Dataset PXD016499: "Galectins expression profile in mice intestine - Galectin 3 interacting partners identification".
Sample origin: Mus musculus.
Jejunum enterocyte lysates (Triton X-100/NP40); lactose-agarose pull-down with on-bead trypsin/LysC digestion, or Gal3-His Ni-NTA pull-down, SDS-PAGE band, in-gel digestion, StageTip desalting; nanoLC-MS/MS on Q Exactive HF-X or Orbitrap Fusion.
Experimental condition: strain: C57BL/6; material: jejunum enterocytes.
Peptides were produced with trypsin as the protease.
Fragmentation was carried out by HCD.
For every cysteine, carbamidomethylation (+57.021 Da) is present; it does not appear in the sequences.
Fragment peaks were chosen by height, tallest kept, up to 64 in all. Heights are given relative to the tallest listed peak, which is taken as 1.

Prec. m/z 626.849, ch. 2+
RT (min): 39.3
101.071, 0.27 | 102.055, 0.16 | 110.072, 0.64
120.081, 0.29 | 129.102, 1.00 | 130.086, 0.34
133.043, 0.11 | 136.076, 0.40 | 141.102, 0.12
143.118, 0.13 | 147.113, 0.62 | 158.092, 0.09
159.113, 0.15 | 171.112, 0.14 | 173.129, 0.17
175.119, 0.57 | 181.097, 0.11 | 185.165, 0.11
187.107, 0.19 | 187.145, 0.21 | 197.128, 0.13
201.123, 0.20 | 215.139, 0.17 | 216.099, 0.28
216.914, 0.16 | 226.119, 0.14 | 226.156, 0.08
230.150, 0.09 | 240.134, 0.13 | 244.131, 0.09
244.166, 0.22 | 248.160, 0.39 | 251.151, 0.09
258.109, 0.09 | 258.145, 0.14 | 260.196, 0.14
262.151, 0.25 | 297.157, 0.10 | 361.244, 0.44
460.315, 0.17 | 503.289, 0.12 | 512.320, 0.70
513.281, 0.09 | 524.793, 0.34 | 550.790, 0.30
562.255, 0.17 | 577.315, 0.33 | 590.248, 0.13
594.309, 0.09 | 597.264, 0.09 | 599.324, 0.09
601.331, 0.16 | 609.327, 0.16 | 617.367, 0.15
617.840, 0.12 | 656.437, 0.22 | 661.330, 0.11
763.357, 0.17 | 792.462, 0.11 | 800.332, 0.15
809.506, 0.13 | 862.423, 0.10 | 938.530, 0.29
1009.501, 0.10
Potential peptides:
* VSQEH(+15.99)PVVLTK (0.75)
* something else (0.25)
Annotated peaks: 101.07: Q immonium, 102.06: E immonium, 110.07: H immonium, 129.10: y1-H2O+, 130.09: y1-NH3+, 147.11: y1+, 159.11: a2+, 187.11: b2+, 230.15: y2-H2O+, 248.16: y2+, 297.16: b3-H2O+, 361.24: y3+, 460.32: y4+, 524.79: y9-H2O++, 577.32: y10++, 597.26: b5+, 617.84: precursor-H2O++, 656.44: y6+, 792.46: y7-NH3+, 938.53: y8+